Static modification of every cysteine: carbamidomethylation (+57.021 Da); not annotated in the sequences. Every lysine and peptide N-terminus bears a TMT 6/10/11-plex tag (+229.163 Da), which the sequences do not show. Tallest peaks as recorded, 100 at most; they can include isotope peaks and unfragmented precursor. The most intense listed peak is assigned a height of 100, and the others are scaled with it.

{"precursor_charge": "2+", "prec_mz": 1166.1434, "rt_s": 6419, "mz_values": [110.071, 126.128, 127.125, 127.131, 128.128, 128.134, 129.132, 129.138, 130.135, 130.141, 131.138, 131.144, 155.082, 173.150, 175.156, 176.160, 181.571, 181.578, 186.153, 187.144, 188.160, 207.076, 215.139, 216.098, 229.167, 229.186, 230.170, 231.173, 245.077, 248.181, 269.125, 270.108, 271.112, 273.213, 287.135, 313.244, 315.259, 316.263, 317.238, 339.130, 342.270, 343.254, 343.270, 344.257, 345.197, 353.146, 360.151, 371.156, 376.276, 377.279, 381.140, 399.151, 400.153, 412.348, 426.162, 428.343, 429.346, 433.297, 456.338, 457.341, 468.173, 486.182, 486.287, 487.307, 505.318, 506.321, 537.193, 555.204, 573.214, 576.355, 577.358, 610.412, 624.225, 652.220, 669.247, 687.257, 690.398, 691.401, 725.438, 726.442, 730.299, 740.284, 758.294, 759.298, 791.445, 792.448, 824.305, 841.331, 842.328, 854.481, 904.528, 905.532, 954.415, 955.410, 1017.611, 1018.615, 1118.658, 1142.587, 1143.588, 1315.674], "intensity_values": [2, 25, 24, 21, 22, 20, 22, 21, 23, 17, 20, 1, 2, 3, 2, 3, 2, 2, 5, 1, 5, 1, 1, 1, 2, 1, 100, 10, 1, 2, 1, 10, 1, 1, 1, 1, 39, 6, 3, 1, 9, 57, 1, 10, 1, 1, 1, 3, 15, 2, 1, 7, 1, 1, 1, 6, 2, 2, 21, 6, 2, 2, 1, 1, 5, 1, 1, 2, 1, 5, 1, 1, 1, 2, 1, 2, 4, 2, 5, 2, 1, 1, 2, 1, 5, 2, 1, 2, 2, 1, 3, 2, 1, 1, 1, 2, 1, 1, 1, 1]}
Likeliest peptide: IIPGDESSNATLLTNAEK
Assignment confidence: very high, 99%
Other candidates: nothing close
Modified residues: only the fixed ones | Molecular formula: C95[13C]8H173N23[15N]2O35 | Calculated mass: 2330.2735 Da | Precursor error: -0.5 ppm | Intensity explained: 87% | Bond coverage: 14 of 17 | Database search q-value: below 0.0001 | Protein match: Membrane-associated guanylate kinase, WW and PDZ domain-containing protein 1 (Magi1, Q6RHR9) | Organism: Mus musculus | Order not fixed by the main ion series: P3-G4, S7-N9
Annotated peaks: y1 at 376.276, y2 at 505.318, y3 at 576.355, y4 at 690.398, y5 at 791.445, y6 at 904.528, y7 at 1017.611, y8 at 1118.658, b1 at 343.254, b2 at 456.338, b4 at 610.412, b5 at 725.438, b6 at 854.481, b9 at 1142.587, y2-H2O at 487.307, a1 at 315.259, a2 at 428.343, int(PG) at 155.082, int(TL-CO) at 187.144, int(TL) at 215.139, int(TN) at 216.098, int(DE) at 245.077, int(NAT-H2O) at 269.125, int(PGD) at 270.108, int(NAT) at 287.135, int(SSNA) at 360.151, int(PGDE) at 399.151, int(PGDES) at 486.182, int(PGDESS) at 573.214, whole tag at 230.170, reporter at 126.128, reporter at 127.125, reporter at 127.131, reporter at 128.128, reporter at 128.134, reporter at 129.132, reporter at 129.138, reporter at 130.135, reporter at 130.141, reporter at 131.138, reporter at 131.144, whole tag 13C at 231.173, int(PGD) 13C at 271.112, a1 13C at 316.263, b1 13C at 344.257, y1 13C at 377.279, int(PGDE) 13C at 400.153, a2 13C at 429.346, b2 13C at 457.341, y2 13C at 506.321, y3 13C at 577.358, y4 13C at 691.401, b5 13C at 726.442, y5 13C at 792.448, y6 13C at 905.532, b9 13C at 1143.588

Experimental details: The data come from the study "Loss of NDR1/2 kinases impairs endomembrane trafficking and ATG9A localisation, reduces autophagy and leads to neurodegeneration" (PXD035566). This one is from Mus musculus. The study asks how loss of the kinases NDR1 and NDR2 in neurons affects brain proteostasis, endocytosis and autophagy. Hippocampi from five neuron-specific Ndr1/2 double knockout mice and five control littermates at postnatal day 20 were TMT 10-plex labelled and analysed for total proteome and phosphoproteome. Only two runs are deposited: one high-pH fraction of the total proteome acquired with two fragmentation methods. The sample: strain: C57BL/6J background; material: hippocampus; time: postnatal day 20; extract: total proteome (phospho-enrichment flow-through), high-pH reversed-phase fraction; tmt mix: 5 control and 5 Ndr1/2 double knockout hippocampi; fraction: high-pH fraction 4. Enzyme: trypsin. Acquisition: HCD on Orbitrap Eclipse.